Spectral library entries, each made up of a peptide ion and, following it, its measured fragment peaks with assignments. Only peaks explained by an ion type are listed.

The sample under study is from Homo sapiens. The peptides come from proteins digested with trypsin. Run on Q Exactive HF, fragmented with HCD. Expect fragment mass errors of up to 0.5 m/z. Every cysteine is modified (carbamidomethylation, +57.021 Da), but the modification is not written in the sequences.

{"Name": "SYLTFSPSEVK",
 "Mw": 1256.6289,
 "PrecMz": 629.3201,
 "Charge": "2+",
 "productMz": [136.13, 147.08, 223.03, 228.15, 246.19, 251.13, 357.23, 364.18, 447.28, 462.28, 541.27, 559.33, 560.21, 646.33, 647.34, 775.38, 793.38, 794.37, 894.43, 895.45, 1007.50],
 "rel_int": [17, 9, 100, 3, 13, 42, 6, 6, 5, 6, 5, 46, 5, 22, 5, 4, 23, 3, 32, 5, 14],
 "ion": ["imm Y", "y1", "a2", "y2-18", "y2", "b2", "y3-18", "b3", "b4-18", "y4", "y5-18", "y5", "y5 13C", "y6", "y6 13C", "y7-18", "y7", "y7 13C", "y8", "y8 13C", "y9"]}
Assignment confidence: 99%

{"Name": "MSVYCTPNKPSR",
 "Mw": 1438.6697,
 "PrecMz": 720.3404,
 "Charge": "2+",
 "productMz": [136.05, 158.03, 175.12, 191.09, 201.13, 219.18, 262.27, 290.19, 300.08, 318.14, 342.19, 359.14, 360.19, 391.18, 400.33, 470.22, 487.31, 561.85, 601.36, 654.84, 681.39, 698.37, 699.34, 799.43, 800.45, 942.48, 959.49, 960.44, 1122.51, 1123.48],
 "rel_int": [48, 12, 29, 30, 49, 33, 10, 16, 77, 21, 17, 50, 10, 84, 11, 22, 13, 15, 12, 11, 19, 100, 41, 43, 28, 10, 84, 43, 69, 58],
 "ion": ["imm Y", "y1-17", "y1", "a2", "b2-18", "b2", "y2", "a3", "b3-18", "b3", "y3-17", "y3", "y3 13C", "y7-18^2", "y7^2", "y4-17", "y4", "y9^2", "y5", "y11^2", "y6-17", "y6", "y6 13C", "y7", "y7 13C", "y8-17", "y8", "y8 13C", "y9", "y9 13C"]}
Assignment confidence: 99%

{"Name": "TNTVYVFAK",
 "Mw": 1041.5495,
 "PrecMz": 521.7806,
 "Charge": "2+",
 "productMz": [129.12, 136.13, 147.14, 188.13, 198.13, 199.09, 216.15, 218.16, 299.17, 317.15, 365.23, 464.30, 627.31, 628.42, 726.36, 827.46],
 "rel_int": [51, 36, 42, 14, 10, 26, 61, 42, 53, 19, 97, 41, 100, 13, 33, 39],
 "ion": ["y1-18", "imm Y", "y1", "a2", "b2-18", "b2-17", "b2", "y2", "b3-18", "b3", "y3", "y4", "y5", "y5 13C", "y6", "y7"]}
Assignment confidence: 99%